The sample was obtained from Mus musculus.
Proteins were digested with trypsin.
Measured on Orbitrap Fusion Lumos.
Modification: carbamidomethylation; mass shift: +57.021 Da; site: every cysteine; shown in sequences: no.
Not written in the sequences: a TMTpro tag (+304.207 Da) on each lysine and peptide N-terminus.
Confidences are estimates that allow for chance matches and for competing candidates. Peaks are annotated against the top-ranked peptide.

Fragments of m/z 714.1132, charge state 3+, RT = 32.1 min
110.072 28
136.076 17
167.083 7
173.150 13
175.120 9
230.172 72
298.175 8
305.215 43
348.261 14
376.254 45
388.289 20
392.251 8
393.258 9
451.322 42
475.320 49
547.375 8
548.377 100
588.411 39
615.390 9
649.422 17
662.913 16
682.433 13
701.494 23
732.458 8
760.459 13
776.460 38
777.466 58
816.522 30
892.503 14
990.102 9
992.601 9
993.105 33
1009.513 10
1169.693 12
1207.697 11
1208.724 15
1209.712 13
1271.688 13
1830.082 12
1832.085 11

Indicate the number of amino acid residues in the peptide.
A total of 11 residues.

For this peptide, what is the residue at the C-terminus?
It is lysine (K).

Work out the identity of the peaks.
| m/z | ion |
|---|---|
| 451.322 | y1+ |
| 548.377 | y2+ |
| 649.422 | y3+ |
| 892.503 | y5+ |
| 662.913 | y6++ |
| 376.254 | b1+ |
| 475.320 | b2+ |
| 588.411 | b3+ |
| 701.494 | b4+ |
| 816.522 | b5+ |
| 682.433 | b7++ |
| 760.459 | y4-NH3+ |
| 348.261 | a1+ |
| 305.215 | intact tag |

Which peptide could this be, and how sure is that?
#1 AVLIDKDQTPK (prob. 99%)

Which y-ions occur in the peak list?
y1, y2, y3, y5 and y6.